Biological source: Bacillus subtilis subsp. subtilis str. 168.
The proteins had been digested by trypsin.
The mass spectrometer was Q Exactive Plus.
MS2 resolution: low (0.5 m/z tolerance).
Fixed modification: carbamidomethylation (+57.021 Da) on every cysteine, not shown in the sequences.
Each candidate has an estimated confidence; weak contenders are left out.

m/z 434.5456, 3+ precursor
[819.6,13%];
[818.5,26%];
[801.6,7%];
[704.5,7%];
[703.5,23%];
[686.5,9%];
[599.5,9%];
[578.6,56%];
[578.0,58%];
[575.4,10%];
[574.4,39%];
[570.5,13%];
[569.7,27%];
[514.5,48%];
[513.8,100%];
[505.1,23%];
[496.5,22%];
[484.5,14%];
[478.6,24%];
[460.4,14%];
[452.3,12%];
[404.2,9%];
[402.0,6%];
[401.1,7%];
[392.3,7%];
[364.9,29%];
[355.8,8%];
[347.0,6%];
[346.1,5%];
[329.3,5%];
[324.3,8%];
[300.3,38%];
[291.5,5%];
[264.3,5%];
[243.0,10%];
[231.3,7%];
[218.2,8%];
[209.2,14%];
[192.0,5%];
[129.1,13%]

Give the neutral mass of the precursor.
That works out to 1300.615 Da: (m/z − 1.00728) × 3.

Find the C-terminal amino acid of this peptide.
K = lysine.

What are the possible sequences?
{"FKAHDENNQAK": 0.99}

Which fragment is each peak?
129.1  y1-H2O
218.2  y2
243.0  b4++
300.3  b5++
355.8  b6-H2O++
364.9  b6++
460.4  y4
478.6  y8++
513.8  y9++
574.4  y5
575.4  y5 13C
578.0  y10++
578.6  b10++
599.5  b5
686.5  y6-NH3
703.5  y6
704.5  y6 13C
818.5  y7
819.6  y7 13C

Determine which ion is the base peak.
Peak m/z 513.8 -> y9++: the last 9 residues (AHDENNQAK), charge 2+.

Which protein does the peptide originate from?
Small ribosomal subunit protein uS17 (rpsQ, P12874), residues 46 to 56.

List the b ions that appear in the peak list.
b4, b5, b6 and b10.